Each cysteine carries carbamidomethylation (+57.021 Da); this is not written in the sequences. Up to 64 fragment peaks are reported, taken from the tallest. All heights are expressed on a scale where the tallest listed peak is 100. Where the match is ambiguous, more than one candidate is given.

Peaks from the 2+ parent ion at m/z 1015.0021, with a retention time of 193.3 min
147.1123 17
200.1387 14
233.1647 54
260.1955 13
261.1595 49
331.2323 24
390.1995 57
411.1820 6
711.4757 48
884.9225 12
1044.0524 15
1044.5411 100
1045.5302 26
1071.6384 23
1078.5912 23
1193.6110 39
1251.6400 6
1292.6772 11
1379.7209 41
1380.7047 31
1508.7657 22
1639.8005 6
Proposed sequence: LFEMESVDLEFRSDALK
Reliability: 0.99
PTMs: none | Molecular formula: C90H141N21O30S | Mass error: +1.1 ppm | Cleavages seen: 10 of 16 | Protein: ATP-dependent Clp protease ATP-binding subunit ClpX (clpX, Q88KI9) | Position in protein: 356-372 | Measured neutral mass: 2027.990 Da | Residues the ladder does not order: L1-F2, L9-D14
Matched peaks: y1 = 147.1123; y2 = 260.1955; y3 = 331.2323; y9 = 1078.5912; y10 = 1193.6110; y11 = 1292.6772; y12 = 1379.7209; y13 = 1508.7657; y14 = 1639.8005; y15^2 = 884.9225; b2 = 261.1595; b3 = 390.1995; a2 = 233.1647

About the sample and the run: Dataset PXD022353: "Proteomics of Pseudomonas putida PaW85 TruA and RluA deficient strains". Organism of origin: Pseudomonas putida KT2440. Experimental condition: strain: PaW85 (KT2440 isogenic); material: whole cells; genotype: truA deletion; medium: M9 glucose + casamino acids; time: mid-log phase. Proteolysis: trypsin. The instrument used was LTQ Orbitrap XL.